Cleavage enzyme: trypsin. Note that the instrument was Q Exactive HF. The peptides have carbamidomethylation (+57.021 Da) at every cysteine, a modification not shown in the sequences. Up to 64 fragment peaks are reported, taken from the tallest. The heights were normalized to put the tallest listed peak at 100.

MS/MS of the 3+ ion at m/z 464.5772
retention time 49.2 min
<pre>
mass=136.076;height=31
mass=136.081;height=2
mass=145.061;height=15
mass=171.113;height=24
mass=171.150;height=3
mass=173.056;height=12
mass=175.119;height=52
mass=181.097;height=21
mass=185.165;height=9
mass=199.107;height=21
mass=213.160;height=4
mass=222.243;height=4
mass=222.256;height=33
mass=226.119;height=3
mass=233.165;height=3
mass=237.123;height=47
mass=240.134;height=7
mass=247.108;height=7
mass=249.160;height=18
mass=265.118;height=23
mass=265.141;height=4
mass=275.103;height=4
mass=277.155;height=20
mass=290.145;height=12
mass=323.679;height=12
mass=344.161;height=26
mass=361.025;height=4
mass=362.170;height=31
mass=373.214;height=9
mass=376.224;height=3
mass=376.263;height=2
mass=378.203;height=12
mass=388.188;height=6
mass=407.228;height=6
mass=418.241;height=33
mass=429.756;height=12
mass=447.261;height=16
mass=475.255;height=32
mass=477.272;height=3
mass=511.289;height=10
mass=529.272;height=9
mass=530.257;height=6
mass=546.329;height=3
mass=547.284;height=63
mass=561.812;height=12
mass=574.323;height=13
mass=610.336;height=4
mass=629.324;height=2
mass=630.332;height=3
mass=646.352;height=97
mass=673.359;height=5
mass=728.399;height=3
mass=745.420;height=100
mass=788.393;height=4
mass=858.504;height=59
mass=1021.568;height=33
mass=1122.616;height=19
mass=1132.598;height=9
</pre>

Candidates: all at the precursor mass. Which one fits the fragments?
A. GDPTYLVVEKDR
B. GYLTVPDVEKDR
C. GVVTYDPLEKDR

Answer: A, GDPTYLVVEKDR. The b and y ion matches total 16 for A, 6 for B and 4 for C.

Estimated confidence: near certain
Assigned peaks: 745.420 y6; 646.352 y5; 547.284 y4; 858.504 y7; 175.119 y1; 237.123 internal-TY-CO; 418.241 y3; 1021.568 y8; 475.255 internal-PTYL; 362.170 internal-PTY; 136.076 immonium Y; 344.161 internal-PTY-H2O; 171.113 internal-PT-CO; 265.118 internal-TY; 181.097 internal-PT-H2O; 199.107 internal-PT; 277.155 internal-YL; 1122.616 y9; 249.160 internal-YL-CO; 145.061 a2; 574.323 internal-PTYLV; 378.203 internal-TYL; 290.145 y2; 173.056 b2; 561.812 y9 2+; 323.679 y5 2+; 429.756 y7 2+; 511.289 y8 2+; 185.165 internal-LV-CO; 373.214 y6 2+; 529.272 y4-H2O; 247.108 internal-TY-H2O; 530.257 y4-NH3; 407.228 y10 3+; 265.141 y4-H2O 2+; 213.160 internal-LV; 610.336 y10 2+; 376.224 internal-YLV; 728.399 y6-NH3; 477.272 internal-TYLV; 629.324 y5-NH3